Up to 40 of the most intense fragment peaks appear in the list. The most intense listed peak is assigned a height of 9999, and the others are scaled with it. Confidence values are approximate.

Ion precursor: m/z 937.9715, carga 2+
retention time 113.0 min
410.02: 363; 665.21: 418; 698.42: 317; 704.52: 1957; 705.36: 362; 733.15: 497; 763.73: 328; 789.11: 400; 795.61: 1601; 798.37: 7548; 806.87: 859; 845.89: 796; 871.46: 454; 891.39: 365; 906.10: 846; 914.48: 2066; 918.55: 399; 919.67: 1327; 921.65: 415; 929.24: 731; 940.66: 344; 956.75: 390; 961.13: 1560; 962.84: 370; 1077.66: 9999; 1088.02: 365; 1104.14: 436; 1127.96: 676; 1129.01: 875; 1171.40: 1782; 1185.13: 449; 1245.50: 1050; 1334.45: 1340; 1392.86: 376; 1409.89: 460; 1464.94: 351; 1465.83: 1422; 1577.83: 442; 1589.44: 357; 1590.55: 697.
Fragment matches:
m/z 410.02: y3
m/z 704.52: b6
m/z 705.36: b6 13C
m/z 798.37: y7
m/z 806.87: b14²⁺
m/z 845.89: y14²⁺
m/z 871.46: b15²⁺
m/z 914.48: b8
m/z 961.13: y8
m/z 1077.66: b9
m/z 1171.40: y10
m/z 1245.50: b11
m/z 1334.45: y11
m/z 1465.83: b13
m/z 1577.83: y13
Shortlist:
1. ALISRYPLYPAGYFED (prob. 99%)
PTMs: none
Chemical formula: C90H127N19O25
Backbone bonds with an ion: 10 of 15
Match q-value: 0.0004
Precursor neutral mass: 1873.928 Da

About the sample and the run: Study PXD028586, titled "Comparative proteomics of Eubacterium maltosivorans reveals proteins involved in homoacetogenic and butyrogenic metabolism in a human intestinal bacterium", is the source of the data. Sample: Eubacterium maltosivorans. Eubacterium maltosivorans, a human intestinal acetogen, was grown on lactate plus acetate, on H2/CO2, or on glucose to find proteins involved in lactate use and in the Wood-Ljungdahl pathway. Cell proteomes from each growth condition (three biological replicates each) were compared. Sample details: material: cells; time: late exponential phase. Digestion of the proteins employed trypsin. Fragmentation was carried out by CID, with LTQ Orbitrap as the instrument. Fragments were measured at unit resolution, so match them within 0.5 m/z.